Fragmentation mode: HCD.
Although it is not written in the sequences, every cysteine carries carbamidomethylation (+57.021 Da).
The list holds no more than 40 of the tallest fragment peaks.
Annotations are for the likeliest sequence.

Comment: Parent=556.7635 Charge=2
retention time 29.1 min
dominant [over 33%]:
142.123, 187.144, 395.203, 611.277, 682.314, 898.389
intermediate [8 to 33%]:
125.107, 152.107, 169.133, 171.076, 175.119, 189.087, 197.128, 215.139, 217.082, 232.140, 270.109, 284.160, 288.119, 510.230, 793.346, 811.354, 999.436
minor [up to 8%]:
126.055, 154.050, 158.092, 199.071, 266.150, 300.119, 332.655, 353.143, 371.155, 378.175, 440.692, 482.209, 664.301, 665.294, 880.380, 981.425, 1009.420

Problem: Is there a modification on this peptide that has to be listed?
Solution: Negative.

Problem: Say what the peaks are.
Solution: {"y1-NH3": 158.092, "int(TS-H2O)": 171.076, "y1": 175.119, "a2": 187.144, "int(TS)": 189.087, "b2-H2O": 197.128, "int(SE-H2O)": 199.071, "b2": 215.139, "int(SE)": 217.082, "y2": 232.140, "int(SEA-H2O)": 270.109, "b3-H2O": 284.160, "int(SEA)": 288.119, "y6-H2O 2+": 332.655, "y3-NH3": 378.175, "y3": 395.203, "y8-H2O 2+": 440.692, "y4": 510.230, "y5": 611.277, "y6-H2O": 664.301, "y6-NH3": 665.294, "y6": 682.314, "y7-H2O": 793.346, "y7": 811.354, "y8-H2O": 880.380, "y8": 898.389, "y9-H2O": 981.425, "y9": 999.436}

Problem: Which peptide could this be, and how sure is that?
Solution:
#1 LTSEATDYGR | 99%

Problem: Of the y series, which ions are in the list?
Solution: y1, y2, y3, y4, y5, y6, y7, y8 and y9.

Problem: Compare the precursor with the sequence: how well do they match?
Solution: Against the calculated m/z of 556.7646, the error is -1.9 ppm.

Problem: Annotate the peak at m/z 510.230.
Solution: The ion observed at m/z 510.230 is y4. It represents the last 4 residues (DYGR), charge 1+.

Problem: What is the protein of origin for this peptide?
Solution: Reticulocalbin-2 (RCN2, Q14257), residues 296 to 305.